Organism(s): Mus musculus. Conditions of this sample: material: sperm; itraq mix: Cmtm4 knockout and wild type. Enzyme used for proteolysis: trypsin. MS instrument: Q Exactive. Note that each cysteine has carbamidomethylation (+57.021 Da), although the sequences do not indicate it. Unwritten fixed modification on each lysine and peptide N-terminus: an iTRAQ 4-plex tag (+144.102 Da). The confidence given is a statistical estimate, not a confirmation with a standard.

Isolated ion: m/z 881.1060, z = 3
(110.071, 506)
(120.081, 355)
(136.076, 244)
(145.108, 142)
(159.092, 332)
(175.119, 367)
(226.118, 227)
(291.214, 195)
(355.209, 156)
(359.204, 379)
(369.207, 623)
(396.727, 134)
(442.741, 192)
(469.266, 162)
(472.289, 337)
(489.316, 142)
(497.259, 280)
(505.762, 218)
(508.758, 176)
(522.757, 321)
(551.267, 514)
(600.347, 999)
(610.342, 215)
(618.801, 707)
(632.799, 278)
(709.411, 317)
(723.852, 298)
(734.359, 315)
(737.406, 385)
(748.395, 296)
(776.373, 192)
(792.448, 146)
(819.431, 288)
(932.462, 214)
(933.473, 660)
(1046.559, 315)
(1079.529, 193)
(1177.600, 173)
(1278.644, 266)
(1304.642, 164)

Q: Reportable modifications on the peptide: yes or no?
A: No, nothing to report.

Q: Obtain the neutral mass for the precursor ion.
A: Neutral mass: 2640.296 Da; formula: (m/z − 1.00728) × 3.

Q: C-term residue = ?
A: Arginine, i.e. R.

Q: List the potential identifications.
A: VDLQHFCGYVTMLNASSQLASR (confidence 0.99)

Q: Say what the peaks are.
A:
175.119 → y_1
748.395 → y_7
819.431 → y_8
933.473 → y_9
1046.559 → y_10
1177.600 → y_11
1278.644 → y_12
359.204 → b_2
472.289 → b_3
600.347 → b_4
737.406 → b_5
369.207 → b_5^2
442.741 → b_6^2
522.757 → b_7^2
551.267 → b_8^2
632.799 → b_9^2
723.852 → b_11-18^2
709.411 → a_5
110.071 → imm(H)
120.081 → imm(F)
136.076 → imm(Y)
145.108 → intact tag

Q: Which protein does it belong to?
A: Protein FAM91A1 (Fam91a1, Q3UVG3), residues 647 to 668.

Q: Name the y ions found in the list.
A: y1, y7, y8, y9, y10, y11 and y12.

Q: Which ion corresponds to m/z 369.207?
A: m/z 369.207 is labelled b_5^2, which refers to the first 5 residues (VDLQH), charge 2+.

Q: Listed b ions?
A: b2, b3, b4, b5, b6, b7, b8 and b9.